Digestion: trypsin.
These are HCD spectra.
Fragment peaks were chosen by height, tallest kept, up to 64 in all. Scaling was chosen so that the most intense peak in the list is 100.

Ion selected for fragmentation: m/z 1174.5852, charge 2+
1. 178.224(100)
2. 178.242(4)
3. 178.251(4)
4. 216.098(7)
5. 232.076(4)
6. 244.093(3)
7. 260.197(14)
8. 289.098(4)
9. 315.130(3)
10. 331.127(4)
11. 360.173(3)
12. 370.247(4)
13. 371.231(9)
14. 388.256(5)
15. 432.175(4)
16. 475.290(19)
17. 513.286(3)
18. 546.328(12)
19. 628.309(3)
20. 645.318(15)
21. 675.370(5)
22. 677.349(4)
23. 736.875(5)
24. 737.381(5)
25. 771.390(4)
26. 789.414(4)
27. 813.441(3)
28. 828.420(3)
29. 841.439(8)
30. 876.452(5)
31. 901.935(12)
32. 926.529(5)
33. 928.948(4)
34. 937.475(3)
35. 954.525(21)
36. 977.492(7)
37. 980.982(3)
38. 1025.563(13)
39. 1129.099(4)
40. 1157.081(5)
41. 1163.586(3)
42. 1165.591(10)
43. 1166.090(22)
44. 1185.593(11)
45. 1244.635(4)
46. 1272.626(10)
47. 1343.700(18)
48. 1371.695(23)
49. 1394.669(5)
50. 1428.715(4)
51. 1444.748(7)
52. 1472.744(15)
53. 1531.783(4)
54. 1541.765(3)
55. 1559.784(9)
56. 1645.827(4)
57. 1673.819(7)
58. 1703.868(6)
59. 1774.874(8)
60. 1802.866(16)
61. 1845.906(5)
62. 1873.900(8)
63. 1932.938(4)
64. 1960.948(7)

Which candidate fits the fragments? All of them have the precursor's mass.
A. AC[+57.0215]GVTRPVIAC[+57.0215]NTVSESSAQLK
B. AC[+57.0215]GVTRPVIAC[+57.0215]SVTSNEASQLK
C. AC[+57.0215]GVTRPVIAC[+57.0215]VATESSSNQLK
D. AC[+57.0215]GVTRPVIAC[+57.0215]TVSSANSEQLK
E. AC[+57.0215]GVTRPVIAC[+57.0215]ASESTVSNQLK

B fits best.

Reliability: 99%
Identified fragments: int(SQ) at 216.098, b2 at 232.076, int(NE) at 244.093, y2 at 260.197, b3 at 289.098, int(NEA) at 315.130, int(SNE) at 331.127, y3-H2O at 370.247, y3-NH3 at 371.231, y3 at 388.256, int(TSNE) at 432.175, y4 at 475.290, y5 at 546.328, b12-NH3++ at 628.309, b6 at 645.318, y6 at 675.370, b13-H2O++ at 677.349, b14++ at 736.875, b14++ isotope at 737.381, y7 at 789.414, a8 at 813.441, b8 at 841.439, y8 at 876.452, b17++ at 901.935, a9 at 926.529, b18-NH3++ at 928.948, b9 at 954.525, y9 at 977.492, b10 at 1025.563, y11 at 1163.586, parent-H2O++ at 1165.591, parent-NH3++ at 1166.090, b11 at 1185.593, a12 at 1244.635, b12 at 1272.626, a13 at 1343.700, b13 at 1371.695, y13 at 1394.669, a14 at 1444.748, b14 at 1472.744, a15 at 1531.783, b15-H2O at 1541.765, b15 at 1559.784, a16 at 1645.827, b16 at 1673.819, y16 at 1703.868, a17 at 1774.874, b17 at 1802.866, a18 at 1845.906, b18 at 1873.900, a19 at 1932.938, b19 at 1960.948